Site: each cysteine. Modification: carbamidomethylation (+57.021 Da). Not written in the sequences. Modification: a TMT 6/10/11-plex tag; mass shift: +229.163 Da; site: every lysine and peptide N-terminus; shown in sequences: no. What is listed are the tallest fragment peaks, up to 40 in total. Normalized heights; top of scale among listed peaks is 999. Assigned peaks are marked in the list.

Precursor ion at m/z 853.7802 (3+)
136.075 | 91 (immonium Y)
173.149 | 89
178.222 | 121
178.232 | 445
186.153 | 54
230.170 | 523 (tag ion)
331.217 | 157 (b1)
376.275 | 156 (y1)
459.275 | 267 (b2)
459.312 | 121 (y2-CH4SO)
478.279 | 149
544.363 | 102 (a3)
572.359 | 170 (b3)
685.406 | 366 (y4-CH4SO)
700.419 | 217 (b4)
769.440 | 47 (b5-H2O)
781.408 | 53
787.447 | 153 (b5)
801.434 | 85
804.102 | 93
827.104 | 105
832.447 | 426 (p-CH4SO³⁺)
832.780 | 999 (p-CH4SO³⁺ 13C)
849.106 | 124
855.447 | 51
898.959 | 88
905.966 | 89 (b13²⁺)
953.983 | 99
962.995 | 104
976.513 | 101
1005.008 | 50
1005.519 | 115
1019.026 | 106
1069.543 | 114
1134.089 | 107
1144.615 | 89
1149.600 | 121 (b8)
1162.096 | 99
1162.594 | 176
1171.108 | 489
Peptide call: TQLQSFSQYVENRPEM[Oxidation]K
Chance of being right: 99%
Modified residues: oxidation on M16
Formula: C106[13C]8H181N27[15N]2O35S
Monoisotopic mass: 2558.3205 Da
Precursor error: -0.7 ppm
Cleavages seen: 8 of 16
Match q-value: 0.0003

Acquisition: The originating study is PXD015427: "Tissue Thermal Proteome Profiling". organism=Rattus norvegicus. The peptides result from digestion with trypsin. Spectra were acquired by HCD fragmentation; the instrument was Q Exactive.